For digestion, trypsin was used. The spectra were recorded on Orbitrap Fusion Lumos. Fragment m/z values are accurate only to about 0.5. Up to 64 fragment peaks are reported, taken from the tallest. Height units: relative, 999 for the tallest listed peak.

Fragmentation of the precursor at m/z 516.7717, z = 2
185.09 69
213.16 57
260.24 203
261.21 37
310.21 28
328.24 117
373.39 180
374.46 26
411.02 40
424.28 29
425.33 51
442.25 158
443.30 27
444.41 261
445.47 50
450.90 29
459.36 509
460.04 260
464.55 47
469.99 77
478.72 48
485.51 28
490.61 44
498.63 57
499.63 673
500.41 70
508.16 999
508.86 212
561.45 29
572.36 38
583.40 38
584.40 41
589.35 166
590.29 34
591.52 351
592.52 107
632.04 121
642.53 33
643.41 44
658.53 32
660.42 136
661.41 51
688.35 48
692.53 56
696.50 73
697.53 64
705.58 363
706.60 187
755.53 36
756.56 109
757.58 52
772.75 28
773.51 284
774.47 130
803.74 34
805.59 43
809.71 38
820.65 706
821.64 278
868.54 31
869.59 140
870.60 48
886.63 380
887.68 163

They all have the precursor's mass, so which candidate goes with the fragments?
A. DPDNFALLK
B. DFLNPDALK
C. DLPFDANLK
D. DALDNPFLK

A
For the b and y ions, the match counts are 15 for A, 5 for B, 6 for C and 4 for D.

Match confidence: very high
Annotated peaks: 508.16 -> precursor-H2O++; 820.65 -> y7; 459.36 -> y8++; 886.63 -> b8; 705.58 -> y6; 591.52 -> y5; 773.51 -> b7; 821.64 -> y7 isotope; 444.41 -> y4; 260.24 -> y2; 706.60 -> y6 isotope; 373.39 -> y3; 589.35 -> b5; 887.68 -> b8 isotope; 442.25 -> b4; 869.59 -> b8-NH3; 660.42 -> b6; 774.47 -> b7 isotope; 328.24 -> b3; 592.52 -> y5 isotope; 213.16 -> b2; 661.41 -> b6 isotope; 425.33 -> b4-NH3; 445.47 -> y4 isotope; 870.60 -> b8-NH3 isotope; 643.41 -> b6-NH3; 572.36 -> b5-NH3; 755.53 -> b7-H2O; 590.29 -> b5 isotope; 868.54 -> b8-H2O; 424.28 -> b4-H2O; 310.21 -> b3-H2O; 443.30 -> b4 isotope; 374.46 -> y3 isotope